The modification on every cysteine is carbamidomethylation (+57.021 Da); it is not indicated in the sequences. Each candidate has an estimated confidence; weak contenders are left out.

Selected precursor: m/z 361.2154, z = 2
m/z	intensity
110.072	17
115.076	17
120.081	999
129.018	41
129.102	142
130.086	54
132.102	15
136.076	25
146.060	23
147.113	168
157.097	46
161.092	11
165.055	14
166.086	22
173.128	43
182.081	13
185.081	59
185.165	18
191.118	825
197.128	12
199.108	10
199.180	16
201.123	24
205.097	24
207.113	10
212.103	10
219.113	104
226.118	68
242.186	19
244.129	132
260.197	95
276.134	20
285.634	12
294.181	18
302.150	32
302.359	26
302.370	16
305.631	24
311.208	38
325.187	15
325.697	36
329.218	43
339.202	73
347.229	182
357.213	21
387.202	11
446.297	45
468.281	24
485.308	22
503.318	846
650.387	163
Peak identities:
mz,ion
120.08,immonium F
129.10,y1-H2O
130.09,y1-NH3
147.11,y1
157.10,internal GV
173.13,internal SL-CO
191.12,a2
201.12,internal SL
205.10,internal FG
219.11,b2
226.12,internal GVS-H2O
242.19,y2-H2O
244.13,internal GVS
260.20,y2
276.13,b3
325.70,y6^2
329.22,y3-H2O
347.23,y3
357.21,internal GVSL
446.30,y4
485.31,y5-H2O
503.32,y5
650.39,y6
Proposed peptides: {"AFGVSLK": "99%"}
PTMs: none
Molecular formula: C34H56N8O9
Calculated mass: 720.4170 Da
Error: -1.1 ppm
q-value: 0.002
Stretches of unproven order: none

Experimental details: The sample was prepared from Legionella pneumophila. Proteolysis: trypsin. Instrument used: Q Exactive. Fragmentation used: HCD.